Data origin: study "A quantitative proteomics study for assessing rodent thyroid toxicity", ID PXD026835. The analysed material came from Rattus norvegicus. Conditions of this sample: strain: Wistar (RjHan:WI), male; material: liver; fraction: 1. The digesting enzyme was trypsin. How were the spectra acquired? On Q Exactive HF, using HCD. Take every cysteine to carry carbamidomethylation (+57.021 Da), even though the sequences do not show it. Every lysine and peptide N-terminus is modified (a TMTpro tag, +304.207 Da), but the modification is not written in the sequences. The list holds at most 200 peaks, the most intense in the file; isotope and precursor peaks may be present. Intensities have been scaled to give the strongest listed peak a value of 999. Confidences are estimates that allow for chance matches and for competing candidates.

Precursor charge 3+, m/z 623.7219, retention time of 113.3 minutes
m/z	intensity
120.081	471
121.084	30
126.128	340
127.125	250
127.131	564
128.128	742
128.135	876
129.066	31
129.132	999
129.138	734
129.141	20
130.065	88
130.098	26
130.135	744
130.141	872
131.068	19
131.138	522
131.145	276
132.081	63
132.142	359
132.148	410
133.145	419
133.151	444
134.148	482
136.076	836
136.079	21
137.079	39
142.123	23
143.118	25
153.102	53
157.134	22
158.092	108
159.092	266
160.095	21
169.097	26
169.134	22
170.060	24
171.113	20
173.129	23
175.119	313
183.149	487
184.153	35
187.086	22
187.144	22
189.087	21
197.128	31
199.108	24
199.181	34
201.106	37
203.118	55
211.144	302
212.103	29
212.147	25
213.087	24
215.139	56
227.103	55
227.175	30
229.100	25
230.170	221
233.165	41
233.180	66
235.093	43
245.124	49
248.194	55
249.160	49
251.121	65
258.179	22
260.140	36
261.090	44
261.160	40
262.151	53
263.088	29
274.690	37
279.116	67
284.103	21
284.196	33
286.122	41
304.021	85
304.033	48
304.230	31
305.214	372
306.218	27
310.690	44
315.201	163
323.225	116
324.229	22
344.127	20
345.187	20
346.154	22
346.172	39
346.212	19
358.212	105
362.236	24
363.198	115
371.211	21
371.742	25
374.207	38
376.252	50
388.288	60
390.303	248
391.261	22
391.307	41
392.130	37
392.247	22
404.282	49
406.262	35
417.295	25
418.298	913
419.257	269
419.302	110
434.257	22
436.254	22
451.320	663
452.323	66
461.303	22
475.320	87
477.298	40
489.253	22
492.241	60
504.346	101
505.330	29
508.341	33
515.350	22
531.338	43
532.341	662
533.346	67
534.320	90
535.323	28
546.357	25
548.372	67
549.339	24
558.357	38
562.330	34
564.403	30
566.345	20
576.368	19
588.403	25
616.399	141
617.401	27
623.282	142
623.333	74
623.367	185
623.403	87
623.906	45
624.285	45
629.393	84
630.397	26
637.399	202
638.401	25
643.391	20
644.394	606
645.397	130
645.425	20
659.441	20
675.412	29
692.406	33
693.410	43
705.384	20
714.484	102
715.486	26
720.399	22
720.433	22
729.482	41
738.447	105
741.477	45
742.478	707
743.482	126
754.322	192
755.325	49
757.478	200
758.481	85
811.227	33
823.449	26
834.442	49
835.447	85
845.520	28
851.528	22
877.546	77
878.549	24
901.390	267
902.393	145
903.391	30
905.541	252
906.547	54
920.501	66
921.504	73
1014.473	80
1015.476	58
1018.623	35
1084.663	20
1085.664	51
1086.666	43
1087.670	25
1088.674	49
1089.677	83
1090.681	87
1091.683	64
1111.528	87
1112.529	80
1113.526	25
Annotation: 451.320 is y1; 637.399 is y2; 738.447 is y3; 851.528 is y4; 419.257 is b1; 532.341 is b2; 629.393 is b3; 742.478 is b4; 905.541 is b5; 1018.623 is b6; 310.690 is y2-NH3 2+; 720.433 is y3-H2O; 391.261 is a1; 504.346 is a2; 714.484 is a4; 877.546 is a5; 324.229 is LPL internal; 374.207 is PLY internal; 136.076 is Imm-Y; 159.092 is Imm-W; 305.214 is intact tag; 126.128 is reporter ion; 127.125 is reporter ion; 127.131 is reporter ion; 128.128 is reporter ion; 128.135 is reporter ion; 129.132 is reporter ion; 129.138 is reporter ion; 129.141 is reporter ion; 130.135 is reporter ion; 130.141 is reporter ion; 131.138 is reporter ion; 131.145 is reporter ion; 132.142 is reporter ion; 132.148 is reporter ion; 133.145 is reporter ion; 133.151 is reporter ion; 134.148 is reporter ion; 137.079 is Imm-Y iso1; 160.095 is Imm-W iso1; 306.218 is intact tag iso1; 452.323 is y1 iso1; 533.346 is b2 iso1; 630.397 is b3 iso1; 638.401 is y2 iso1; 715.486 is a4 iso1; 743.482 is b4 iso1; 878.549 is a5 iso1; 906.547 is b5 iso1
Match: NLPLYLLTWK, probability 99%
Modifications: only the fixed ones; Chemical formula: C79[13C]14H147N15[15N]4O20; Calculated mass: 1868.1421 Da; Bonds covered: 9 of 9; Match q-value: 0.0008; Measured neutral mass: 1868.144 Da